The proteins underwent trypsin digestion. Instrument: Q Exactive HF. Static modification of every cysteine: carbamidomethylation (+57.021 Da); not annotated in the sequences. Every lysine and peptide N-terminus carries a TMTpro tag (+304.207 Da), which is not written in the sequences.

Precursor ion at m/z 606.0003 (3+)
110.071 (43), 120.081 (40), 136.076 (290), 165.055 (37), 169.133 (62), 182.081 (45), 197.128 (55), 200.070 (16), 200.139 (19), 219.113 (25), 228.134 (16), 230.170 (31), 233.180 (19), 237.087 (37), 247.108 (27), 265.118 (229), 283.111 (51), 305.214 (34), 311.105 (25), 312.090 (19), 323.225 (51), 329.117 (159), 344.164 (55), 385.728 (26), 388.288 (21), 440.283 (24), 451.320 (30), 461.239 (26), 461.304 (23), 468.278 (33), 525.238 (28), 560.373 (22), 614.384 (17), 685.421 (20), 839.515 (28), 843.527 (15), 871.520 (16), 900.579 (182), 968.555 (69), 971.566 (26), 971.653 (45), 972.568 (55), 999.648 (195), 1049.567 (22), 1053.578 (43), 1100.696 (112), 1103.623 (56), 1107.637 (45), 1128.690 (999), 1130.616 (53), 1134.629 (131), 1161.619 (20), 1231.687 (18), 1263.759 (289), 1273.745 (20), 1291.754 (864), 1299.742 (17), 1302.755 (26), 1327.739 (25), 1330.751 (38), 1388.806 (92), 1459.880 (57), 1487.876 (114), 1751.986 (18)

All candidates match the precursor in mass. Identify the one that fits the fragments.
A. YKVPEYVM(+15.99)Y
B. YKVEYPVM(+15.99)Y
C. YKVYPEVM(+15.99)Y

B. Count of matched b and y ions: 7 for A, 10 for B and 7 for C.

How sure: very high, 99%
Matched peaks:
b4	1128.690
b5	1291.754
Y immonium	136.076
a5	1263.759
y2-64	265.118
b3	999.648
b2	900.579
y2	329.117
b7	1487.876
a4	1100.696
b6	1388.806
int PV-28	169.133
a7	1459.880
int PVM(+15.99)	344.164
int PV	197.128
a3	971.653
y1	182.081
intact tag	305.214
b1	468.278
y4	525.238
y4-64	461.239
y2-18	311.105
a1	440.283
b5-18	1273.745